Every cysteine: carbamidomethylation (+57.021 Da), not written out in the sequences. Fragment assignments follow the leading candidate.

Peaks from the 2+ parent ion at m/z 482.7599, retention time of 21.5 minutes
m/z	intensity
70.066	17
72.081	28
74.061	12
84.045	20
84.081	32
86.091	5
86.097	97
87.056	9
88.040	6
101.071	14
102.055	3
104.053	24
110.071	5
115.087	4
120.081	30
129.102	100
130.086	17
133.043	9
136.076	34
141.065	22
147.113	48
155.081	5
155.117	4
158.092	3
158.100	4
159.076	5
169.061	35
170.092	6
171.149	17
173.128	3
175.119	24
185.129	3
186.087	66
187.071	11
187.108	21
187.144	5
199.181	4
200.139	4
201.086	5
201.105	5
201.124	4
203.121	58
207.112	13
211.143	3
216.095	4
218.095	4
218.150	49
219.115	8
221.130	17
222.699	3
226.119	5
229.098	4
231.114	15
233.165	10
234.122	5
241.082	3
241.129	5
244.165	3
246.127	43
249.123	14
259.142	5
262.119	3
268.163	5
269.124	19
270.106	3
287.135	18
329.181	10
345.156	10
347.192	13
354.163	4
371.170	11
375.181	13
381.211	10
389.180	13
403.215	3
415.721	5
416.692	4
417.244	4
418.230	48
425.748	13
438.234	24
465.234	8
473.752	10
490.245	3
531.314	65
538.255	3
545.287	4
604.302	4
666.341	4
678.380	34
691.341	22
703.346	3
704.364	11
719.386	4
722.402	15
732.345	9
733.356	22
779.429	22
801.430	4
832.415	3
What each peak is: 147.113 is y1 +K, 218.150 is y2 +A, 347.192 is y3 +E, 418.230 is y4 +A, 531.314 is y5 +I, 678.380 is y6 +F, 779.429 is y7 +T, 186.087 is b2 +AN, 287.135 is b3 +T, 129.102 is y1-H2O, 130.086 is y1-NH3, 200.139 is y2-H2O, 201.124 is y2-NH3, 329.181 is y3-H2O, 201.105 is y4-NH3 2+, 381.211 is y7-H2O 2+, 438.234 is y8-H2O 2+, 169.061 is b2-NH3, 269.124 is b3-H2O, 270.106 is b3-NH3, 158.092 is a2, 259.142 is a3, 473.752 is precursor-H2O 2+, 185.129 is internal IA, 201.086 is internal AE, 221.130 is internal TF-CO, 231.114 is internal TF-H2O, 249.123 is internal TF, 74.061 is immonium T, 84.045 is immonium E-H2O, 84.081 is immonium K-NH3, 86.097 is immonium L/I, 87.056 is immonium N, 102.055 is immonium E, 120.081 is immonium F
Best match: ANTFIAEAK (prob. 99%)
Monoisotopic mass: 963.5025 Da | Precursor error: +2.8 ppm | Matched intensity: 57% | Bonds covered: 7 of 8 | Source protein: Malate dehydrogenase, mitochondrial (PSYICH_LOCUS1346, A0A9P0CJV0) | Residues: 176-184 | Protein's organism: Psylliodes chrysocephalus | Measured neutral mass: 963.505 Da | Order not shown by the fragments: A1-N2

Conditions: The sample material stems from Psylliodes chrysocephalus. The sample: material: whole body, adult females (pool of 4). Protein cleavage by trypsin. Fragmentation was carried out by HCD, with Q Exactive as the instrument.